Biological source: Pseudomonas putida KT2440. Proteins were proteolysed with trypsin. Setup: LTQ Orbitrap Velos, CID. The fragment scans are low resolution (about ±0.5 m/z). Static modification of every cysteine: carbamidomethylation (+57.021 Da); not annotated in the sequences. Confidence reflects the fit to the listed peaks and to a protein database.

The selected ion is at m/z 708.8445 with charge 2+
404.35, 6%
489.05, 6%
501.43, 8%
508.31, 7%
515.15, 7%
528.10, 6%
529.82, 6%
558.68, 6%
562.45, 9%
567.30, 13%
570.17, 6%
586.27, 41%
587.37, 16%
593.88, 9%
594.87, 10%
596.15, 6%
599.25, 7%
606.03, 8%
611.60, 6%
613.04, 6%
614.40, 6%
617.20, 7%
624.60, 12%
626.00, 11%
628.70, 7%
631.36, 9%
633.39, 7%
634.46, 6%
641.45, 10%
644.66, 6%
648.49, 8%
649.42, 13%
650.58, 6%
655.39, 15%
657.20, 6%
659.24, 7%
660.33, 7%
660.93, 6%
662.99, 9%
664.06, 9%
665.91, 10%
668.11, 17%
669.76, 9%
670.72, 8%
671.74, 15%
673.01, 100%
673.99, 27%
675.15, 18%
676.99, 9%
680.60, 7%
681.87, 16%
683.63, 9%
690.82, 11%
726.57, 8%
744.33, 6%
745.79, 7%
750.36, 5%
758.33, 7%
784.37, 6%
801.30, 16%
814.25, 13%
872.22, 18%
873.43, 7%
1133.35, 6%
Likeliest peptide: VLANM(ox)AQSPQEGR [0.99]
Modifications: oxidation on M5; Chemical formula: C57H97N19O21S; Error: -5.8 ppm; Explained intensity: 40%; Backbone bonds with an ion: 7 of 12; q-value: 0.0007; Source protein: Flagellar synthesis regulator, putative ATPase (PP_4342, Q88EW0); Residues the ladder does not order: L2-A3, N4-M5, Q10-R13
Marked peaks:
404.35, 6% (n/a)
489.05, 6% (y4)
501.43, 8% (n/a)
508.31, 7% (n/a)
515.15, 7% (n/a)
528.10, 6% (b5-NH3)
529.82, 6% (n/a)
558.68, 6% (n/a)
562.45, 9% (n/a)
567.30, 13% (y10^2+)
570.17, 6% (n/a)
586.27, 41% (y5)
587.37, 16% (y5 iso1)
593.88, 9% (n/a)
594.87, 10% (n/a)
596.15, 6% (n/a)
599.25, 7% (b6-NH3)
606.03, 8% (n/a)
611.60, 6% (n/a)
613.04, 6% (n/a)
614.40, 6% (n/a)
617.20, 7% (n/a)
624.60, 12% (n/a)
626.00, 11% (n/a)
628.70, 7% (n/a)
631.36, 9% (n/a)
633.39, 7% (n/a)
634.46, 6% (n/a)
641.45, 10% (n/a)
644.66, 6% (n/a)
648.49, 8% (n/a)
649.42, 13% (n/a)
650.58, 6% (n/a)
655.39, 15% (n/a)
657.20, 6% (n/a)
659.24, 7% (y12^2+)
660.33, 7% (n/a)
660.93, 6% (n/a)
662.99, 9% (n/a)
664.06, 9% (n/a)
665.91, 10% (n/a)
668.11, 17% (n/a)
669.76, 9% (n/a)
670.72, 8% (n/a)
671.74, 15% (n/a)
673.01, 100% (y6)
673.99, 27% (y6 iso1)
675.15, 18% (n/a)
676.99, 9% (n/a)
680.60, 7% (n/a)
681.87, 16% (n/a)
683.63, 9% (n/a)
690.82, 11% (n/a)
726.57, 8% (n/a)
744.33, 6% (b7)
745.79, 7% (n/a)
750.36, 5% (n/a)
758.33, 7% (n/a)
784.37, 6% (n/a)
801.30, 16% (y7)
814.25, 13% (b8-NH3)
872.22, 18% (y8)
873.43, 7% (n/a)
1133.35, 6% (y10)